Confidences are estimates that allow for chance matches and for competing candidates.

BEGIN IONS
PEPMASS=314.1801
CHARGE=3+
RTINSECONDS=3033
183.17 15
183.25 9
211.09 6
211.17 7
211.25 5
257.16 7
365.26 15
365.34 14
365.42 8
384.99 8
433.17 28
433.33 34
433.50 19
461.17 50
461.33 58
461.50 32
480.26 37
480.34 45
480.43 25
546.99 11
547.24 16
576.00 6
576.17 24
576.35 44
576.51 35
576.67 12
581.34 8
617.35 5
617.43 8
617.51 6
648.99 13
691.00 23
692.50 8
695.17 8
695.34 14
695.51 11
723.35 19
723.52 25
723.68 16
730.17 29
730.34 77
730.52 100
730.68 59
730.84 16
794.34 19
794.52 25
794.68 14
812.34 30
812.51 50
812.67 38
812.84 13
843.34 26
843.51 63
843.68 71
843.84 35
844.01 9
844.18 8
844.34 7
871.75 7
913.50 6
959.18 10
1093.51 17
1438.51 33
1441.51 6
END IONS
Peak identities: 365.26 (y3 +FAK); 480.34 (y4 +D); 617.43 (y5 +H); 730.52 (y6 +L); 843.68 (y7 +I); 211.17 (b2 +PI); 461.33 (b4 +LH); 576.35 (b5 +D); 723.52 (b6 +F); 794.52 (b7 +A); 183.17 (a2 or y3++)
Call: PILHDFAK (confidence 0.99)
Calculated mass: 939.5178 Da | Error: +0.7 ppm | Source protein: Thioredoxin (trxA, A0AAE2EII2) | Position in protein: 39-46 | Neutral mass: 939.518 Da | Peptide ends: one end was not made by the enzyme | Order not shown by the fragments: none

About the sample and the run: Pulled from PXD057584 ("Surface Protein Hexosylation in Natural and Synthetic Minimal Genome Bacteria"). Species in the dataset: Mycoplasmoides genitalium G37 and Mycoplasma mycoides subsp. capri str. GM12. Experimental condition: strain: JCVI-Syn3A; material: membrane-enriched cell fraction; genotype: synthetic minimal genome; medium: SP4 medium with 3 mg/mL maltose; time: stationary phase; extract: trypsin/Lys-C digest, C18 cleanup. The peptides result from digestion with trypsin. MS used: LTQ Orbitrap Velos Pro. Fragments were measured at unit resolution, so match them within 0.5 m/z.